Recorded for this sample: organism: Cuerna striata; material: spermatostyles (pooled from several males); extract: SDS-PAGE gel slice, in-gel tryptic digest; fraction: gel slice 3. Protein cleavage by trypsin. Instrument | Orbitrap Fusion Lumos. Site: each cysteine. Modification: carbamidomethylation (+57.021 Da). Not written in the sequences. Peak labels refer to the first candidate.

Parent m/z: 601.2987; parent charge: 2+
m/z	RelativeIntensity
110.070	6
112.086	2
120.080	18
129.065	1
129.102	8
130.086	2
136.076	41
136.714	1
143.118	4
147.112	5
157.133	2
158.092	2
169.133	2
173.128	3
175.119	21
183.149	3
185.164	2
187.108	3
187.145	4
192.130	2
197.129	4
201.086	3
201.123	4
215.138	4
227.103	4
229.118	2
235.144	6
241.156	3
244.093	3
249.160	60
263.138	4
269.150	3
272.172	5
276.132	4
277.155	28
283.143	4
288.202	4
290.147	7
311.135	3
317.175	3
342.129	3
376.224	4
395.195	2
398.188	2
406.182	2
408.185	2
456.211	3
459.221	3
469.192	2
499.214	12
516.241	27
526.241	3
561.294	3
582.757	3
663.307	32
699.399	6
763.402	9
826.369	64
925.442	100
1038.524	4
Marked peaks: 175.119: y1, 290.147: y2, 516.241: y4, 663.307: y5, 826.369: y6, 925.442: y7, 1038.524: y8, 277.155: b2, 376.224: b3, 158.092: y1-NH3, 499.214: y4-NH3, 249.160: a2, 227.103: int PE, 235.144: int VY-CO, 263.138: int VY, 342.129: int PED, 112.086: imm R-NH3, 120.080: imm F, 136.076: imm Y
ID: YIVYFPEDR [near certain]
Modified residues: none
Calculated mass: 1200.5815 Da
Precursor error: +1.1 ppm
Protein: Uncharacterized protein (g.16211, A0A1B6GUT6)
Location: 154-162
Precursor neutral mass: 1200.583 Da
Residues whose order the peaks leave open: P6-E7